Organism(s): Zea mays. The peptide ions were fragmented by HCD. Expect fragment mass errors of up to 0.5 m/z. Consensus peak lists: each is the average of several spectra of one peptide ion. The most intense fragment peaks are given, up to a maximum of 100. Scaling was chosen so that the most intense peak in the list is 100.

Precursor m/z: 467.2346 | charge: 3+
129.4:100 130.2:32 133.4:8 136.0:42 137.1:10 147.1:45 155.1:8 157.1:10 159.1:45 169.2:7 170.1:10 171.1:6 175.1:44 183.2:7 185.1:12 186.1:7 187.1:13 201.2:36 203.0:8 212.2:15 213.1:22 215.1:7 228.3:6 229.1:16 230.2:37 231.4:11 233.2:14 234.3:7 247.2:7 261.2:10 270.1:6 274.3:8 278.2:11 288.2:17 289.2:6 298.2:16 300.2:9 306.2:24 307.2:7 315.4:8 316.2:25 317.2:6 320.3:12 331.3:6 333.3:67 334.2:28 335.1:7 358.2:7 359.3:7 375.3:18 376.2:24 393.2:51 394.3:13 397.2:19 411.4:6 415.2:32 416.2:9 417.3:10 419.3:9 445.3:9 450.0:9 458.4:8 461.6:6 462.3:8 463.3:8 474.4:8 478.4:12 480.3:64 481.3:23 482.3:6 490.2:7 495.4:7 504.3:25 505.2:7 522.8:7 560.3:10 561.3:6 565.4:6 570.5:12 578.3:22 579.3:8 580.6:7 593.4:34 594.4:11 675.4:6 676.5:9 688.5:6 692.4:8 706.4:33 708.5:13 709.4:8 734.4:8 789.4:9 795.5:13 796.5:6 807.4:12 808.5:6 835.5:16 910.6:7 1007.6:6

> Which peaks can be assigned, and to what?
136.0 immonium Y, 147.1 y1, 159.1 immonium W, 212.2 b2-H2O, 213.1 b2-NH3, 230.2 b2, 316.2 y2-NH3, 333.3 y2, 375.3 b3-H2O, 376.2 b3-NH3, 393.2 b3, 394.3 b3 isotope, 463.3 y3-NH3, 480.3 y3, 481.3 y3 isotope, 490.2 b4, 504.3 y8^2, 593.4 y4, 594.4 y4 isotope, 692.4 b6, 708.5 y5, 795.5 y6, 796.5 y6 isotope, 807.4 b7, 808.5 b7 isotope, 910.6 y7, 1007.6 y8

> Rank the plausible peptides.
TKYPDSDIFWK (confident)

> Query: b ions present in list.
b2, b3, b4, b6 and b7.